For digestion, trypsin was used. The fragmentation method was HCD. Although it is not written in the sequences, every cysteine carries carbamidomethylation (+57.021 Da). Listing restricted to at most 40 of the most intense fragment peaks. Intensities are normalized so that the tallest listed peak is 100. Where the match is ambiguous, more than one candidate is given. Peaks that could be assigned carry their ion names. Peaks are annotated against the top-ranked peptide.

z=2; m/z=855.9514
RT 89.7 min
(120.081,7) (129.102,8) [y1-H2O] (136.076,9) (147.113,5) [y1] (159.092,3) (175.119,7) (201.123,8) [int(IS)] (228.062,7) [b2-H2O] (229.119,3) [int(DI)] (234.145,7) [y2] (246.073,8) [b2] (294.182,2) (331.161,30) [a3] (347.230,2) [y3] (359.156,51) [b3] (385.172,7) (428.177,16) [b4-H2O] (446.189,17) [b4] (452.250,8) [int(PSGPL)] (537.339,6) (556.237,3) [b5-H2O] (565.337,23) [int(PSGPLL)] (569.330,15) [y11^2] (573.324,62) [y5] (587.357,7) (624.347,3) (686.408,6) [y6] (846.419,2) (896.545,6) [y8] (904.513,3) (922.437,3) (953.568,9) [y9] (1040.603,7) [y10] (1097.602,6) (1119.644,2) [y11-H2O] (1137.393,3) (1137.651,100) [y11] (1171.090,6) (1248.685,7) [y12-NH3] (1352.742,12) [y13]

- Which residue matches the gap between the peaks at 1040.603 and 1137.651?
  The step is 97.048; proline (P) has residue mass 97.053 and matches it.

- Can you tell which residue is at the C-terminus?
  Lysine (K)

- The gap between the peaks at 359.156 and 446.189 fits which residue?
  Subtraction gives 87.033, which matches the residue mass of serine (S) (87.032).

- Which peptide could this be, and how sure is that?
  1. [Carbamyl]-SDISQPSGPLLPELSK | 0.99

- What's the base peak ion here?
  The identity of the m/z 1137.651 peak is y11: the last 11 residues (PSGPLLPELSK), charge 1+.

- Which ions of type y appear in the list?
  y1, y2, y3, y5, y6, y8, y9, y10, y11 and y13.